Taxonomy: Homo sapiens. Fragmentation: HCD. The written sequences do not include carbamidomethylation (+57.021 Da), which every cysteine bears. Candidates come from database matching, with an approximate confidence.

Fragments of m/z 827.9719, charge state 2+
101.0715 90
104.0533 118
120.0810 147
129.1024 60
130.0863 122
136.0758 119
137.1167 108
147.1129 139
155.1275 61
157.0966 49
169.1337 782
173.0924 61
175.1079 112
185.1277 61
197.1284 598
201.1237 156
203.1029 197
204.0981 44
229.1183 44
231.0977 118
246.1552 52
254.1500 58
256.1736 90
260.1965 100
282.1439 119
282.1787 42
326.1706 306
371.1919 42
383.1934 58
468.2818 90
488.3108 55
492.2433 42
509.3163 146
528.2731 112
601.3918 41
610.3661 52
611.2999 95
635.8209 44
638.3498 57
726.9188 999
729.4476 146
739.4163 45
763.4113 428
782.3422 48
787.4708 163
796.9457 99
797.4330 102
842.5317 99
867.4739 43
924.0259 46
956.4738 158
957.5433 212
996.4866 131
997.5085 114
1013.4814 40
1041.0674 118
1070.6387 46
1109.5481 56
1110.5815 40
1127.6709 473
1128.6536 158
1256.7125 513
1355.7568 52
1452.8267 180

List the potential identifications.
TTPVEGLDIQLEVLK
Match confidence: high, 99%
Runners-up: -

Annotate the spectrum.
101.0715 [imm Q], 129.1024 [y1-H2O], 130.0863 [y1-NH3], 147.1129 [y1], 175.1079 [a2], 203.1029 [b2], 260.1965 [y2], 282.1439 [b3-H2O], 326.1706 [internal PVE], 371.1919 [internal QLE], 383.1934 [internal PVEG], 488.3108 [y4], 528.2731 [b5], 601.3918 [y5], 611.2999 [internal PVEGLD], 726.9188 [y13++], 729.4476 [y6], 842.5317 [y7], 957.5433 [y8], 1070.6387 [y9], 1127.6709 [y10], 1256.7125 [y11], 1355.7568 [y12], 1452.8267 [y13]

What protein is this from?
Apoptosis inhibitor 5 (API5, Q9BZZ5), residues 274 to 288.